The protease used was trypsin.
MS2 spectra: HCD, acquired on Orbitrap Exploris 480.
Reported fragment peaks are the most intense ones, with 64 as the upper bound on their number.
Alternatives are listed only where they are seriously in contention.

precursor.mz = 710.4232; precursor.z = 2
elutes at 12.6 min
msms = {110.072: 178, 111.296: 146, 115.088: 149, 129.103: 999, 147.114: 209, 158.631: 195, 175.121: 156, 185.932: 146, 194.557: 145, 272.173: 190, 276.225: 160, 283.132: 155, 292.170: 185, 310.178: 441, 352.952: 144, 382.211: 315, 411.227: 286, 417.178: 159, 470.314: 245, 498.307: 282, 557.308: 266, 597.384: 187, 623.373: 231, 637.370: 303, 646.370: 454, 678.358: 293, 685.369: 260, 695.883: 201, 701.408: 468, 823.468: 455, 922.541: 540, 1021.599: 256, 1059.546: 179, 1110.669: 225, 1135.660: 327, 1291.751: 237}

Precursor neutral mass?
1418.832 Da; that is (m/z − 1.00728) times 2.

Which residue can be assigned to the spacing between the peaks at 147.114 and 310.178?
Gap: 163.064 | Match: tyrosine (Y) | Residue mass: 163.063

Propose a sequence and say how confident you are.
KGVNVVNGKLTYK
Chance of being right: 99%

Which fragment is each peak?
- 129.103: y1-H2O
- 147.114: y1
- 292.170: y2-H2O
- 310.178: y2
- 382.211: b4-NH3
- 411.227: y3
- 470.314: a5
- 498.307: b5
- 597.384: b6
- 637.370: b12^2
- 646.370: y12^2
- 701.408: precursor-H2O^2
- 823.468: y7
- 922.541: y8
- 1021.599: y9
- 1110.669: b11
- 1135.660: y10
- 1291.751: y12

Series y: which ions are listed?
y1, y2, y3, y7, y8, y9, y10 and y12.